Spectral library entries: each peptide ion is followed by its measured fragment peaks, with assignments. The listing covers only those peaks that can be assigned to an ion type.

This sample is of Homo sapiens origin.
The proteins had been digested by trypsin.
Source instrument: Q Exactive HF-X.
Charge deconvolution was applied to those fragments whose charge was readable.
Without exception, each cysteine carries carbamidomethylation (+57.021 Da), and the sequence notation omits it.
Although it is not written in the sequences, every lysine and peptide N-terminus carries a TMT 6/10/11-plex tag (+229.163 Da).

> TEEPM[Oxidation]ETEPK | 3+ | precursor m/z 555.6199
102.055	145	Imm-E
230.171	688	tag ion
237.169	136	y2^2
245.096	77	int PM[Oxidation]
331.219	62	b1
374.139	47	int EPM[Oxidation]
376.277	525	y1
460.262	208	b2
473.330	999	y2
561.310	140	a3
571.294	74	b3-H2O
584.363	65	y3-H2O
589.305	902	b3
602.373	50	y3
686.357	112	b4
703.422	54	y4
769.395	50	b5-CH4SO
833.393	50	b5
Confidence: 99%

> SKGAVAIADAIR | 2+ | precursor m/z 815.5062
158.093	63	y1-NH3
175.119	544	y1
230.171	633	tag ion
271.177	64	y2-NH3
288.205	65	y2
317.203	58	b1
359.241	999	y3
486.817	105	b6^2
674.462	65	b2
802.521	127	b4
972.627	56	b6
1085.711	204	b7
Confidence: 99%

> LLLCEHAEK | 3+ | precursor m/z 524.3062
102.055	115	Imm-E
110.071	999	Imm-H
133.043	111	Imm-C(cam)
230.171	650	tag ion
315.260	85	a1
343.255	252	b1
376.277	411	y1
456.340	354	b2
505.319	312	y2
569.424	326	b3
576.357	486	y3
713.416	152	y4
729.455	197	b4
858.498	76	b5
Confidence: 99%